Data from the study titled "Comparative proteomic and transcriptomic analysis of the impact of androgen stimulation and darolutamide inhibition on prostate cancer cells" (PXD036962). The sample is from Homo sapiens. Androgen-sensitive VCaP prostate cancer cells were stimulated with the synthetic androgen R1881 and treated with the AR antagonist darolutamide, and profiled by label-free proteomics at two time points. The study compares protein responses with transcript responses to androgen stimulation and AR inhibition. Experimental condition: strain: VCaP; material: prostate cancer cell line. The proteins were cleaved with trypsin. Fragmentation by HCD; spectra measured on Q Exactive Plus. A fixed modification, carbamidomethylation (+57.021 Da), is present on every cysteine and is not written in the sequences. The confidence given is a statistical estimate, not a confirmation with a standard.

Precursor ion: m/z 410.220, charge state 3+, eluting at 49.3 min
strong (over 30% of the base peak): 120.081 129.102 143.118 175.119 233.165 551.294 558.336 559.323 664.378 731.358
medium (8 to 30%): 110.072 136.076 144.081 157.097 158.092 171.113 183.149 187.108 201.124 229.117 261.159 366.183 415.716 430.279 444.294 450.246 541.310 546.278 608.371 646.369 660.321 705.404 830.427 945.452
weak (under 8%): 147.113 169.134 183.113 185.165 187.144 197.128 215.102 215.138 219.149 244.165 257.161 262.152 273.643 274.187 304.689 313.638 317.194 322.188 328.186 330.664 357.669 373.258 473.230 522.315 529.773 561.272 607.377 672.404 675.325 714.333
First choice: AVLDVANHFSR 0.99
Chemical formula: C54H85N17O16 | Monoisotopic mass: 1227.6360 Da | Bonds covered: 8 of 10 | Protein: Peroxisomal membrane protein PEX13 (PEX13, Q92968) | Residues: 160-170 | Species: Homo sapiens | Order not shown by the fragments: A1-V2, H8-F9
Annotated peaks: imm(H) = 110.07 | imm(F) = 120.08 | a2 = 143.12 | y1-NH3 = 158.09 | b2 = 171.11 | y1 = 175.12 | y2 = 262.15 | y4++ = 273.64 | int VLD = 328.19 | y5++ = 330.66 | y6-NH3++ = 357.67 | y6++ = 366.18 | y7++ = 415.72 | y8++ = 473.23 | y9++ = 529.77 | y4 = 546.28 | y5 = 660.32 | y6-NH3 = 714.33 | y6 = 731.36 | y7 = 830.43 | y8 = 945.45
Another precursor seems to contribute: FIEIAAR, 2+, precursor 410.24. Ions: b2 = 261.16 | y3 = 317.19 | y4 = 430.28 | y5 = 559.32 | y6 = 672.40